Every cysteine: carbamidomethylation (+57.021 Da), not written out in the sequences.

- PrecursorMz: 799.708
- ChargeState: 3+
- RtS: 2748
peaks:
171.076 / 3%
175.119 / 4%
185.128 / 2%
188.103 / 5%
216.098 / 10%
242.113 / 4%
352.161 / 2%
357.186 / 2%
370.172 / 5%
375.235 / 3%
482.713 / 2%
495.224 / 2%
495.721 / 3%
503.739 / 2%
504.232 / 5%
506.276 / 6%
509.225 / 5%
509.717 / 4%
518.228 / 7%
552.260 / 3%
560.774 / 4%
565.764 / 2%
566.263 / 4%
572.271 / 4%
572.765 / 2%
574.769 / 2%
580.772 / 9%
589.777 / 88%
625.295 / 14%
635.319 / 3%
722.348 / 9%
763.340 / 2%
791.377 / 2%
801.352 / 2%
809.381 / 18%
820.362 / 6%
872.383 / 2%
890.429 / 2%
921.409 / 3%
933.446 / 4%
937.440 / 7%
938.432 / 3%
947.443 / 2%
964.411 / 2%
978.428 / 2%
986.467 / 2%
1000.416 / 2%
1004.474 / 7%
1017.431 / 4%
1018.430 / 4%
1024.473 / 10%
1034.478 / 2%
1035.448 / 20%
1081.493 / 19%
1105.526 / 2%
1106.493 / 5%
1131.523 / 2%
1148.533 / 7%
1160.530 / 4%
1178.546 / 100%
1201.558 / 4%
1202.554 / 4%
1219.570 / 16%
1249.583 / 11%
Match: NTGGK[+114.0429]GGDYALAPGSQSSEMSLR (confidence 99%)
Modified residues: a diglycine remnant of ubiquitin on K5; Formula: C97H157N31O38S; Share of listed intensity explained: 86%; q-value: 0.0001; Order not shown by the fragments: N1-T2, G3-D8, S21-L22
Annotated peaks: y11 (1178.546) | y11²⁺ (589.777) | b10 (1035.448) | y10 (1081.493) | y7 (809.381) | b12 (1219.570) | y12²⁺ (625.295) | y12 (1249.583) | b2 (216.098) | y9 (1024.473) | y6 (722.348) | y11-H2O²⁺ (580.772) | y8 (937.440) | b10²⁺ (518.228) | b11 (1148.533) | y4 (506.276) | a2 (188.103) | b10-H2O²⁺ (509.225) | int. PGSQ (370.172) | y9-NH3²⁺ (504.232) | b12-H2O+i (1202.554) | b10-NH3 (1018.430) | y11-H2O (1160.530) | b12-H2O (1201.558) | b10-H2O (1017.431) | b10-NH3²⁺ (509.717) | y1 (175.119) | int. PGS (242.113) | y3 (375.235) | y5 (635.319) | b11-H2O²⁺ (565.764) | b11²⁺ (574.769) | int. AL (185.128) | b9 (964.411) | b8 (801.352) | b9²⁺ (482.713) | y9-H2O²⁺ (503.739) | y7-H2O (791.377) | int. GGK[+114.0429] (357.186)

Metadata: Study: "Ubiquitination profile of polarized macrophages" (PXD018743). The sample was obtained from Mus musculus. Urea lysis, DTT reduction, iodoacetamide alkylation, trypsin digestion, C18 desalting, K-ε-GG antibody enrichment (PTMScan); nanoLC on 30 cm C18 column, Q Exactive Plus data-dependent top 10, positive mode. The sample: material: macrophages; treatment: interleukin-4; extract: K-ε-GG ubiquitin remnant peptide enrichment. Proteolysis was carried out with trypsin. The experiment used HCD for fragmentation.